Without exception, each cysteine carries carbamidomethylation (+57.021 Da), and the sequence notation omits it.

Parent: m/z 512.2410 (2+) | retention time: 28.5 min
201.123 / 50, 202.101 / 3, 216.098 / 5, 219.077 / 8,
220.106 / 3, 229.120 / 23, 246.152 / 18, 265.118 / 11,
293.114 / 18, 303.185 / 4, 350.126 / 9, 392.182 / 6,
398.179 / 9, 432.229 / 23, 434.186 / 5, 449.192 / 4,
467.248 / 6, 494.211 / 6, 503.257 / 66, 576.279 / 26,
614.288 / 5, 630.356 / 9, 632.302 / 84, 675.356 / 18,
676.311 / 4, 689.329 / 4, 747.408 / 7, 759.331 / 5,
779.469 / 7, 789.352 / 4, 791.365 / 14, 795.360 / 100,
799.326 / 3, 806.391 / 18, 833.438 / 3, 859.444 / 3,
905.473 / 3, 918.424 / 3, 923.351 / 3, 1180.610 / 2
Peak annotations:
m/z 201.123: a2+
m/z 229.120: b2+
m/z 246.152: y2+
m/z 265.118: internal-YE-CO
m/z 293.114: internal-YE
m/z 392.182: b3+
m/z 398.179: y7++
m/z 503.257: y5+
m/z 614.288: y6-H2O+
m/z 632.302: y6+
m/z 795.360: y7+
Peptide: DIYEAGEAR - 99%
PTMs: none
Precursor mass error: +0.5 ppm
Explained intensity: 65%
Bond coverage: 4 of 8
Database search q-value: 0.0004
Neutral mass: 1022.467 Da
Residues whose order the peaks leave open: D1-I2, A5-E7, A8-R9

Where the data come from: Organism of origin: Oncorhynchus mykiss. Posterior intestinal mucosa scraped, pooled from 3 fish, lysed in urea/thiourea/CHAPS buffer, FASP digestion with trypsin/Lys-C, iRT peptides spiked; microflow C18 LC on TripleTOF 5600+, information-dependent acquisition (Top-40) for library, SWATH for quantification. Sample conditions: material: posterior intestinal mucosa; treatment: Yersinia ruckeri biotype 2 (A7959-11) bath exposure; time: 3 days post exposure; extract: FASP tryptic digest. Protease used: trypsin. The experiment used TripleTOF 5600 as its mass spectrometer.